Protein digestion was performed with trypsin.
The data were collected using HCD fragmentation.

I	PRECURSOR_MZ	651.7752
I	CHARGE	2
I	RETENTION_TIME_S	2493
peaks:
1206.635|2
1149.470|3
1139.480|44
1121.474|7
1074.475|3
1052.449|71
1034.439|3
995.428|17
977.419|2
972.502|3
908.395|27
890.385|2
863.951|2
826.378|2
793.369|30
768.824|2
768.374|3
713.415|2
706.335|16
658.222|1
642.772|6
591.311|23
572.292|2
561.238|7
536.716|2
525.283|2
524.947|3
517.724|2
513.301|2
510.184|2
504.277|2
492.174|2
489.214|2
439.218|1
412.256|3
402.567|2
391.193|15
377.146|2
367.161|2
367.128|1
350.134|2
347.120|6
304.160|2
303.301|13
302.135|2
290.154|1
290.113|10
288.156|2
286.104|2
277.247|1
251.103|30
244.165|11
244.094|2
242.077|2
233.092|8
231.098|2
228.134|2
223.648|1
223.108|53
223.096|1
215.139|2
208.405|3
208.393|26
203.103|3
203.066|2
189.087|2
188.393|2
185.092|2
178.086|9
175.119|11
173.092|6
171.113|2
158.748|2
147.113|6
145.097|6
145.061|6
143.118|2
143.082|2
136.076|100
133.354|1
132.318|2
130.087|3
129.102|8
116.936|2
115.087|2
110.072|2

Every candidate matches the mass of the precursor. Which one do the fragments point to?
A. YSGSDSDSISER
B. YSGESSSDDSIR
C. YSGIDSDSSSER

A (YSGSDSDSISER). b and y ions matched to peaks: 13 for A, 5 for B and 7 for C.

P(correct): 99%
Assignments: 136.076 Imm-Y, 145.061 int SG, 175.119 y1, 203.066 int SD, 223.108 a2, 233.092 b2-H2O, 251.103 b2, 288.156 int SIS, 290.113 b3-H2O, 304.160 y2, 347.120 int SGSD, 377.146 b4-H2O, 391.193 y3, 489.214 y9-H2O 2+, 492.174 b5-H2O, 504.277 y4, 510.184 b5, 517.724 y10-H2O 2+, 561.238 y11-H2O 2+, 591.311 y5, 642.772 precursor-H2O 2+, 706.335 y6, 793.369 y7, 890.385 y8-H2O, 908.395 y8, 977.419 y9-H2O, 995.428 y9, 1034.439 y10-H2O, 1052.449 y10, 1121.474 y11-H2O, 1139.480 y11